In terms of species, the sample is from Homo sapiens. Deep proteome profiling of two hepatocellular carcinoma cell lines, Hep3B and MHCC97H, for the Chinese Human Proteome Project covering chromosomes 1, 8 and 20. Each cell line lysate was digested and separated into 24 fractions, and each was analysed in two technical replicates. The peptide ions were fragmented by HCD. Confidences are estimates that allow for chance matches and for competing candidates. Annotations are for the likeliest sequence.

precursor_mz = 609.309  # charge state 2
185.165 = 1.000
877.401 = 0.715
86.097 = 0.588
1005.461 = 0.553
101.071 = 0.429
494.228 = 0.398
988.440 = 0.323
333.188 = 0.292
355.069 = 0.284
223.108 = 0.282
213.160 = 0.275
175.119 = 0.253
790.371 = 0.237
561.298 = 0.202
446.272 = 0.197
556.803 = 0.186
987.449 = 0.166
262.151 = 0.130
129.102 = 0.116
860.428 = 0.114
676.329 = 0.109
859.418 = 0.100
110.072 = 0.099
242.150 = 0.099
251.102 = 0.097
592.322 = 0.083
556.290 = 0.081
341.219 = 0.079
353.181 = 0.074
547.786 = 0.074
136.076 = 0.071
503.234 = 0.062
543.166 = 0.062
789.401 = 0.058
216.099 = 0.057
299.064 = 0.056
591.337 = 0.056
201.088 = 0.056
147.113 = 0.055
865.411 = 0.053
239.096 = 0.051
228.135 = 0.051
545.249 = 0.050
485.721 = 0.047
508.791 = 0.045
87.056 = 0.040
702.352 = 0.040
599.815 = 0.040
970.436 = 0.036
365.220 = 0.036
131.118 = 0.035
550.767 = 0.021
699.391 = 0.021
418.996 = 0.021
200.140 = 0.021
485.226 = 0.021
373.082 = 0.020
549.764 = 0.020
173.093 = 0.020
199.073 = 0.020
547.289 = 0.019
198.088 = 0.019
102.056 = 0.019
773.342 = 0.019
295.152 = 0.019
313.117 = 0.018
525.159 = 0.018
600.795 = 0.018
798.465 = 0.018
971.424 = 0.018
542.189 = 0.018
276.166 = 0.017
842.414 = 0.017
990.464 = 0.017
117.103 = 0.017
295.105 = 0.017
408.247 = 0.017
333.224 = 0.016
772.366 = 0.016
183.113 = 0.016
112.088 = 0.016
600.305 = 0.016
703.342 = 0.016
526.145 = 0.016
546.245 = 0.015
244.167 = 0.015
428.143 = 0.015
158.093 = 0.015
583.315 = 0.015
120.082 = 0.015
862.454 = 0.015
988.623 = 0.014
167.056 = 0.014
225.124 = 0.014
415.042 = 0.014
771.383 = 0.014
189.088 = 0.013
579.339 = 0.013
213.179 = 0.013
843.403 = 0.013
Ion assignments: 175.119 (y1) | 262.151 (y2) | 333.188 (y3) | 446.272 (y4) | 561.298 (y5) | 676.329 (y6) | 790.371 (y7) | 877.401 (y8) | 1005.461 (y9) | 503.234 (y9^2) | 213.160 (b2) | 341.219 (b3) | 158.093 (y1-NH3) | 772.366 (y7-H2O) | 773.342 (y7-NH3) | 987.449 (y9-H2O) | 988.440 (y9-NH3) | 494.228 (y9-H2O^2) | 550.767 (y10-H2O^2) | 185.165 (a2) | 600.305 (p-H2O^2) | 600.795 (p-NH3^2) | 198.088 (QS-H2O internal) | 216.099 (QS internal) | 242.150 (IQ internal) | 86.097 (imm L/I) | 87.056 (imm N) | 101.071 (imm Q) | 112.088 (imm R-NH3)
Peptide: VIQSNDDIASR [confident, 99%]
Modified residues: none; Chemical formula: C49H84N16O20; Matched intensity: 67%; Cleavages seen: 9 of 10; Protein: Ubiquitin carboxyl-terminal hydrolase 9X (USP9X, Q93008); Taxon: Homo sapiens; Order taken from the database: V1-I2